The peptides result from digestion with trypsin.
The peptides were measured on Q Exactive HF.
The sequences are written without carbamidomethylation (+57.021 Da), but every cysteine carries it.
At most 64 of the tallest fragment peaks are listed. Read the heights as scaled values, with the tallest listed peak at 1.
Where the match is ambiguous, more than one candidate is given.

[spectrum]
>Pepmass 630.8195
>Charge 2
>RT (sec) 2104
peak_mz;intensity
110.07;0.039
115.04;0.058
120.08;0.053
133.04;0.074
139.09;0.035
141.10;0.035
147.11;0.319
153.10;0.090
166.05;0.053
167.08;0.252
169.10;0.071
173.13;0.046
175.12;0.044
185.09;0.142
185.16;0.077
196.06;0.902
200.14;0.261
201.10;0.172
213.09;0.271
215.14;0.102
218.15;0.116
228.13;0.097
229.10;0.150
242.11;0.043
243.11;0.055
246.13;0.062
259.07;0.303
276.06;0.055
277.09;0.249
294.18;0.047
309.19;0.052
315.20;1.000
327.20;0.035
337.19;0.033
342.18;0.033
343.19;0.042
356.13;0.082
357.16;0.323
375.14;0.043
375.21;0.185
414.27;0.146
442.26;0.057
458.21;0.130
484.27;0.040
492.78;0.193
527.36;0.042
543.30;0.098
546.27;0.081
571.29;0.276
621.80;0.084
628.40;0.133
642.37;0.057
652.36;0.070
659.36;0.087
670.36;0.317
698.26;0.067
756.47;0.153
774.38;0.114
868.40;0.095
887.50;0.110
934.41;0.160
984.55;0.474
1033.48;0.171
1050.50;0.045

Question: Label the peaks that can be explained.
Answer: 147.11 -> y1 +K, 218.15 -> y2 +A, 315.20 -> y3 +P, 414.27 -> y4 +V, 527.36 -> y5 +L, 628.40 -> y6 +T, 756.47 -> y7 +Q, 887.50 -> y8 +M, 984.55 -> y9 +P, 492.78 -> y9(2+), 277.09 -> b2 +EM(ox), 200.14 -> y2-18, 484.27 -> y9-17(2+), 213.09 -> b2-64, 259.07 -> b2-18, 356.13 -> b3-18, 357.16 -> internal-PMQ, 442.26 -> internal-QTLV, 458.21 -> internal-PMQT, 571.29 -> internal-PMQTL, 670.36 -> internal-PMQTLV

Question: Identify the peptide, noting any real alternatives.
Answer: {"EM(ox)PMQTLVPAK": "confident"}
Probable co-eluting peptide: QVVCDLGNPMK, 2+, precursor 630.81. Ions: 228.13 -> b2, 327.20 -> b3, 375.21 -> y3, 546.27 -> y5, 774.38 -> y7, 934.41 -> y8, 1033.48 -> y9